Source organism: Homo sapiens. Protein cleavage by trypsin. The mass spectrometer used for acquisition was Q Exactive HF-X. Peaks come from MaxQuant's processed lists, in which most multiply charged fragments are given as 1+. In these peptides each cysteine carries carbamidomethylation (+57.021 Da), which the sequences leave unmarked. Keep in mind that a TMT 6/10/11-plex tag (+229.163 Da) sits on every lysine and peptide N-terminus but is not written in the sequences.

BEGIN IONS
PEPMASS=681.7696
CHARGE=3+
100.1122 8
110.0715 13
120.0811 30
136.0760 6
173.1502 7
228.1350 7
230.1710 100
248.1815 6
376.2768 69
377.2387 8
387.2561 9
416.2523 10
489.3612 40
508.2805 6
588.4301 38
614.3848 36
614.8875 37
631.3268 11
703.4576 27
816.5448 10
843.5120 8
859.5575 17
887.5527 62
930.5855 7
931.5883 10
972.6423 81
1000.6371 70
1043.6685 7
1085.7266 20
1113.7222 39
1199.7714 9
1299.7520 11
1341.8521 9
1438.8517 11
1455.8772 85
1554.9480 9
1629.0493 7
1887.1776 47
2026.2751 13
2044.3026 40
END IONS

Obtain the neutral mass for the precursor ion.
With 1.00728 as the proton mass, (m/z − 1.00728) × 3 = 2042.287 Da.

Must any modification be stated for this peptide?
Nope.

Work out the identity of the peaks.
230.1710 tag ion, 1455.8772 b8, 972.6423 a4, 1000.6371 b4, 376.2768 y1, 887.5527 b3, 489.3612 y2, 1113.7222 b5, 588.4301 y3, 614.8875 b6^2 13C, 614.3848 b6^2, 703.4576 y4, 1085.7266 a5, 859.5575 a3, 1438.8517 b8-17, 416.2523 b1, 816.5448 y5, 1554.9480 b9, 387.2561 b2^2, 228.1350 int. NL, 930.5855 y6, 1043.6685 y7

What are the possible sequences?
WKNLLNLDVIK - 99%

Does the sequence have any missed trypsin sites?
Yes; the enzyme missed 1, after K2.